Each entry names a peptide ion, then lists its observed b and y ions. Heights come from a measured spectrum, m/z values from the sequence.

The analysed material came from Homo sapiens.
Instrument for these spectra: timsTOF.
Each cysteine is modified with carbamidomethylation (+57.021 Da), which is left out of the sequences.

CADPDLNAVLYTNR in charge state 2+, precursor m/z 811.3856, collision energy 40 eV
moz 347.102 | rel 100 | ion b3
moz 390.210 | rel 41 | ion y3
moz 444.155 | rel 29 | ion b4
moz 553.273 | rel 67 | ion y4
moz 559.182 | rel 6 | ion b5
moz 666.357 | rel 52 | ion y5
moz 672.266 | rel 44 | ion b6
moz 765.425 | rel 61 | ion y6
moz 786.309 | rel 41 | ion b7
moz 836.462 | rel 44 | ion y7
moz 857.346 | rel 58 | ion b8
moz 950.505 | rel 6 | ion y8
moz 956.414 | rel 27 | ion b9
moz 1063.589 | rel 50 | ion y9
moz 1069.498 | rel 32 | ion b10
moz 1178.616 | rel 29 | ion y10
moz 1232.562 | rel 28 | ion b11
moz 1275.669 | rel 35 | ion y11
moz 1390.696 | rel 19 | ion y12

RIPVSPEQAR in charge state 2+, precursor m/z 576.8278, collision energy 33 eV
moz 553.346 | rel 58 | ion b5
moz 650.398 | rel 81 | ion b6
moz 687.342 | rel 39 | ion y6
moz 779.441 | rel 75 | ion b7
moz 883.463 | rel 53 | ion y8
moz 907.500 | rel 33 | ion b8
moz 978.537 | rel 100 | ion b9
moz 996.547 | rel 50 | ion y9

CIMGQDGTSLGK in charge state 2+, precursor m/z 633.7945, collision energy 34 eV
moz 274.122 | rel 55 | ion b2
moz 404.250 | rel 34 | ion y4
moz 562.320 | rel 14 | ion y6
moz 677.346 | rel 63 | ion y7
moz 805.405 | rel 36 | ion y8
moz 862.427 | rel 36 | ion y9
moz 950.371 | rel 49 | ion b9
moz 993.467 | rel 100 | ion y10
moz 1063.455 | rel 52 | ion b10

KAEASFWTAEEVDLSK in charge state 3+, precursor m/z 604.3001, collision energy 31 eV
moz 234.145 | rel 46 | ion y2
moz 400.219 | rel 61 | ion b4
moz 410.208 | rel 41 | ion y7^2+
moz 462.256 | rel 30 | ion y4
moz 561.324 | rel 79 | ion y5
moz 625.788 | rel 57 | ion b11^2+
moz 634.320 | rel 67 | ion b6
moz 690.367 | rel 33 | ion y6
moz 819.409 | rel 34 | ion y7
moz 820.399 | rel 54 | ion b7
moz 890.447 | rel 35 | ion y8
moz 991.494 | rel 100 | ion y9
moz 992.484 | rel 26 | ion b9

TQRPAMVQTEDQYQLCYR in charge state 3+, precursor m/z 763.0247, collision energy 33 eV
moz 338.182 | rel 68 | ion y2
moz 386.215 | rel 65 | ion b3
moz 451.713 | rel 51 | ion y6^2+
moz 456.740 | rel 48 | ion b8^2+
moz 498.213 | rel 100 | ion y3
moz 507.263 | rel 52 | ion b9^2+
moz 554.305 | rel 85 | ion b5
moz 573.256 | rel 62 | ion y8^2+
moz 611.297 | rel 45 | ion y4
moz 629.298 | rel 6 | ion b11^2+
moz 637.777 | rel 72 | ion y9^2+
moz 685.345 | rel 40 | ion b6
moz 688.301 | rel 40 | ion y10^2+
moz 693.328 | rel 63 | ion b12^2+
moz 739.356 | rel 81 | ion y5
moz 784.413 | rel 54 | ion b7
moz 801.865 | rel 48 | ion y12^2+
moz 895.431 | rel 15 | ion b15^2+
moz 902.419 | rel 83 | ion y6
moz 912.472 | rel 72 | ion b8
moz 975.446 | rel 75 | ion b16^2+
moz 1029.480 | rel 52 | ion y16^2+
moz 1030.478 | rel 24 | ion y7
moz 1145.504 | rel 32 | ion y8
moz 1274.547 | rel 37 | ion y9
moz 1385.648 | rel 30 | ion b12

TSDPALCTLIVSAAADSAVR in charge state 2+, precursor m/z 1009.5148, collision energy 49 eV
moz 304.114 | rel 72 | ion b3
moz 432.257 | rel 100 | ion y4
moz 472.204 | rel 54 | ion b5
moz 585.288 | rel 73 | ion b6
moz 618.321 | rel 51 | ion y6
moz 689.358 | rel 44 | ion y7
moz 745.319 | rel 50 | ion b7
moz 760.395 | rel 94 | ion y8
moz 846.366 | rel 54 | ion b8
moz 847.427 | rel 63 | ion y9
moz 946.495 | rel 71 | ion y10
moz 959.450 | rel 37 | ion b9
moz 1059.579 | rel 44 | ion y11
moz 1072.534 | rel 8 | ion b10
moz 1171.603 | rel 9 | ion b11
moz 1172.663 | rel 25 | ion y12
moz 1258.635 | rel 56 | ion b12
moz 1273.711 | rel 22 | ion y13
moz 1433.742 | rel 48 | ion y14

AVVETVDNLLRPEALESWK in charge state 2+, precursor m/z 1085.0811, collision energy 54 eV
moz 420.224 | rel 78 | ion y3
moz 500.271 | rel 53 | ion b5
moz 549.267 | rel 72 | ion y4
moz 599.340 | rel 64 | ion b6
moz 662.351 | rel 100 | ion y5
moz 733.388 | rel 69 | ion y6
moz 941.494 | rel 68 | ion b9
moz 959.483 | rel 15 | ion y8
moz 1228.668 | rel 27 | ion y10

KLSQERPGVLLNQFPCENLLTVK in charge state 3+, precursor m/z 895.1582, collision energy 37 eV
moz 460.313 | rel 36 | ion y4
moz 537.287 | rel 54 | ion y9^2+
moz 610.821 | rel 63 | ion y10^2+
moz 611.369 | rel 100 | ion b11^2+
moz 668.391 | rel 83 | ion b12^2+
moz 687.440 | rel 43 | ion y6
moz 732.420 | rel 76 | ion b13^2+
moz 742.421 | rel 26 | ion b6
moz 805.954 | rel 47 | ion b14^2+
moz 816.483 | rel 15 | ion y7
moz 894.490 | rel 21 | ion y15^2+
moz 896.495 | rel 63 | ion b8
moz 1073.566 | rel 32 | ion y9
moz 1108.647 | rel 37 | ion b10
moz 1221.644 | rel 35 | ion y21^2+
moz 1221.731 | rel 23 | ion b11

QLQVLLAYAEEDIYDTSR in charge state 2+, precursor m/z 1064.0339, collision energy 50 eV
moz 363.199 | rel 73 | ion y3
moz 370.208 | rel 100 | ion b3
moz 469.277 | rel 79 | ion b4
moz 478.226 | rel 65 | ion y4
moz 582.361 | rel 86 | ion b5
moz 641.289 | rel 38 | ion y5
moz 695.445 | rel 51 | ion b6
moz 766.482 | rel 89 | ion b7
moz 869.400 | rel 25 | ion y7
moz 998.443 | rel 94 | ion y8
moz 1127.485 | rel 62 | ion y9
moz 1198.522 | rel 65 | ion y10
moz 1361.586 | rel 48 | ion y11
moz 1373.695 | rel 54 | ion b12
moz 1432.623 | rel 64 | ion y12
moz 1545.707 | rel 44 | ion y13

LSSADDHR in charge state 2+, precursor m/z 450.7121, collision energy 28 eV
moz 312.178 | rel 87 | ion y2
moz 427.205 | rel 82 | ion y3
moz 542.232 | rel 100 | ion y4
moz 613.269 | rel 77 | ion y5
moz 700.301 | rel 59 | ion y6
moz 726.305 | rel 82 | ion b7
moz 787.333 | rel 75 | ion y7

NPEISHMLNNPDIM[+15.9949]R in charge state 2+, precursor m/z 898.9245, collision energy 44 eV
moz 341.146 | rel 98 | ion b3
moz 454.230 | rel 100 | ion b4
moz 647.318 | rel 62 | ion y5
moz 678.321 | rel 64 | ion b6
moz 761.361 | rel 71 | ion y6
moz 875.404 | rel 28 | ion y7
moz 922.445 | rel 20 | ion b8
moz 988.488 | rel 63 | ion y8
moz 1119.529 | rel 51 | ion y9
moz 1256.587 | rel 28 | ion y10

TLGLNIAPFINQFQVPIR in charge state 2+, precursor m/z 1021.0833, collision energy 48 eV
moz 215.139 | rel 53 | ion b2
moz 385.245 | rel 75 | ion b4
moz 385.256 | rel 82 | ion y3
moz 484.324 | rel 59 | ion y4
moz 499.287 | rel 53 | ion b5
moz 612.372 | rel 100 | ion b6
moz 612.383 | rel 95 | ion y5
moz 683.409 | rel 72 | ion b7
moz 759.451 | rel 92 | ion y6
moz 887.510 | rel 59 | ion y7
moz 927.530 | rel 83 | ion b9
moz 1001.553 | rel 47 | ion y8
moz 1358.758 | rel 58 | ion y11
moz 1429.784 | rel 22 | ion b13
moz 1429.795 | rel 34 | ion y12

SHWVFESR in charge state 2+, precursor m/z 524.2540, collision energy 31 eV
moz 225.098 | rel 52 | ion b2
moz 262.151 | rel 23 | ion y2
moz 391.194 | rel 67 | ion y3
moz 411.178 | rel 21 | ion b3
moz 510.246 | rel 47 | ion b4
moz 538.262 | rel 45 | ion y4
moz 637.330 | rel 43 | ion y5
moz 823.410 | rel 100 | ion y6
moz 960.469 | rel 27 | ion y7

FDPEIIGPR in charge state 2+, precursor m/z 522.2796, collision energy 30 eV
moz 329.193 | rel 36 | ion y3
moz 360.155 | rel 50 | ion b3
moz 442.277 | rel 58 | ion y4
moz 489.198 | rel 41 | ion b4
moz 555.361 | rel 39 | ion y5
moz 684.404 | rel 100 | ion y6
moz 781.457 | rel 60 | ion y7
moz 896.484 | rel 43 | ion y8